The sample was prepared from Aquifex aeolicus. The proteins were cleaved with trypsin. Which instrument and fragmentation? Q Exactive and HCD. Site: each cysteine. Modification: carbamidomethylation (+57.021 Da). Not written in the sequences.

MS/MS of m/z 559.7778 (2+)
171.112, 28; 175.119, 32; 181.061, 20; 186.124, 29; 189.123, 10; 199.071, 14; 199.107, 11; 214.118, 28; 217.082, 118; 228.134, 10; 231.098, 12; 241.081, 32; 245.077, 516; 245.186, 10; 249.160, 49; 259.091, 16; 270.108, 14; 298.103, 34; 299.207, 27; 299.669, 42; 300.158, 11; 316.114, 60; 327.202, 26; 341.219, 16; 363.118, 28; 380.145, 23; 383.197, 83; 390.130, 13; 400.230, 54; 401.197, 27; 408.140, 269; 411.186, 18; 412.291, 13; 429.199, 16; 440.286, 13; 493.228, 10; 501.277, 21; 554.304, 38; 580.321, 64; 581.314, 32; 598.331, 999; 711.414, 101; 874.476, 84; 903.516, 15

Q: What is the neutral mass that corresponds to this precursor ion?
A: Result 1117.541 Da; calc: (m/z − 1.00728) × 2.

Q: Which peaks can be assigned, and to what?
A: [(175.119, "y1"), (400.230, "y3"), (501.277, "y4"), (598.331, "y5"), (299.669, "y5^2"), (711.414, "y6"), (874.476, "y7"), (245.077, "b2"), (408.140, "b3"), (580.321, "y5-18"), (390.130, "b3-18"), (217.082, "a2"), (380.145, "a3"), (171.112, "internal PT-28"), (199.107, "internal PT")]

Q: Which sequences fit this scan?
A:
1. DEYIPTPQR (confidence 0.99)

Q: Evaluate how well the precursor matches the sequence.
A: The computed m/z is 559.7775; the error is therefore +0.6 ppm.